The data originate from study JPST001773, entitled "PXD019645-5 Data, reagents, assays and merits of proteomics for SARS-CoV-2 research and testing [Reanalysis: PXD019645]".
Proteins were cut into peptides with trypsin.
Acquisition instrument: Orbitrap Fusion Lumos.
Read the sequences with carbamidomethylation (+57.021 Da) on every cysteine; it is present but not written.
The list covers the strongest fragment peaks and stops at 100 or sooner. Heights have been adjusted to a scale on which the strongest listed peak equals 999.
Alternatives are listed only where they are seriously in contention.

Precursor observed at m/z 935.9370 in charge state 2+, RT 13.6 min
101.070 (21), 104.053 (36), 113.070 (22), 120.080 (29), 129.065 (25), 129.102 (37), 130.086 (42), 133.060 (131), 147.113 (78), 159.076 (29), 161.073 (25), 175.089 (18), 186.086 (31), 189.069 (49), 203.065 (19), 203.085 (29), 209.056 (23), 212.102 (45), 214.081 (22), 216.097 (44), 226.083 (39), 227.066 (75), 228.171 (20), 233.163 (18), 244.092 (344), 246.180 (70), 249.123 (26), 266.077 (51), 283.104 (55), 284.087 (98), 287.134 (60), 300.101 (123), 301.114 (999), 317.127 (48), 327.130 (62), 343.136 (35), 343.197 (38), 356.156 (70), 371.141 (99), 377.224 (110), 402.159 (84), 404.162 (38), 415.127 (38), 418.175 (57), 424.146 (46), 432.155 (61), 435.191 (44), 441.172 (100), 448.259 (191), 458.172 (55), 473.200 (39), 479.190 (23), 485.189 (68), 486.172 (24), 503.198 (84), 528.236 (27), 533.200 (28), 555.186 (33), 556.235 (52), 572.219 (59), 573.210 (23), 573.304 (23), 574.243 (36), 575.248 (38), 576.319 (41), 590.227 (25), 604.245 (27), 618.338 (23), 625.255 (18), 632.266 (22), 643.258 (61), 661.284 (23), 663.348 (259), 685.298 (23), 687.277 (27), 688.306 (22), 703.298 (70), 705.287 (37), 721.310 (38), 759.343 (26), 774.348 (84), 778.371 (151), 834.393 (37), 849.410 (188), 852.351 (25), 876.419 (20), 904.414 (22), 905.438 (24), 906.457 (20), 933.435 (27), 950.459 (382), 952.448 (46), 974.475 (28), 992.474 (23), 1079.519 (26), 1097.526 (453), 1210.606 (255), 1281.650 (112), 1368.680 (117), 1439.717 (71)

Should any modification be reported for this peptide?
Nope.

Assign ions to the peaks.
y1 147.113, y2 246.180, y3 377.224, y4 448.259, y5 576.319, y6 663.348, y7 778.371, y8 849.410, b2 244.092, b6 604.245, y1-H2O 129.102, y1-NH3 130.086, y2-H2O 228.171, b2-H2O 226.083, b2-NH3 227.066, a2 216.097, a3 287.134, int(ASAL) 343.197, int(ADSQ) 402.159, int(SQAM) 418.175, Imm-Q 101.070, Imm-M 104.053, Imm-F 120.080

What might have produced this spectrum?
* DQAMASALFSADSQAMVK | 0.99